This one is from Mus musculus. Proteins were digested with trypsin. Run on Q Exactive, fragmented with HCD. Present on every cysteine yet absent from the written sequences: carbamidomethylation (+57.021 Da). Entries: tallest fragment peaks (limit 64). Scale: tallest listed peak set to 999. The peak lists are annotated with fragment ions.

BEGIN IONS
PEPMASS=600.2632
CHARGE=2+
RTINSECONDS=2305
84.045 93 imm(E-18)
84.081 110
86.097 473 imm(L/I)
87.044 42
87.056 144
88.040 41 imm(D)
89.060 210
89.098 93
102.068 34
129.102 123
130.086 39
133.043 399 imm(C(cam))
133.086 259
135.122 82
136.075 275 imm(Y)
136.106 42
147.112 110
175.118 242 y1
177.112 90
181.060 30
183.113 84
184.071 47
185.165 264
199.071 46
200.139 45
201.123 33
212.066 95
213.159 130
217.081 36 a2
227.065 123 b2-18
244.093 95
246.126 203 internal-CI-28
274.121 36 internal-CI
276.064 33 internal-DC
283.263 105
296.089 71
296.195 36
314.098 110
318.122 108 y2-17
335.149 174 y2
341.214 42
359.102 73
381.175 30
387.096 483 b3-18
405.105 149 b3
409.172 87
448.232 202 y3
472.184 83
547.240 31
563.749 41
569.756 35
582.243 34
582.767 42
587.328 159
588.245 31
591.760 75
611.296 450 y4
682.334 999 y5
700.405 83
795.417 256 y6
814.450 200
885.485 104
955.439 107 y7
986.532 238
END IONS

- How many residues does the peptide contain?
  Residue count: 9.

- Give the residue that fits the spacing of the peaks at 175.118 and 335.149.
  Peak-to-peak difference 160.031; matches cysteine (C) with carbamidomethylation, residue mass 160.031.

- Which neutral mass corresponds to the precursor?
  1198.512 Da, the result of (m/z minus 1.00728) times 2.

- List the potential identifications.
  EDCIAYICR (prob. 99%)

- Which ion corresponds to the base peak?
  For m/z 682.334, the assignment is y5: the last 5 residues (AYICR), charge 1+.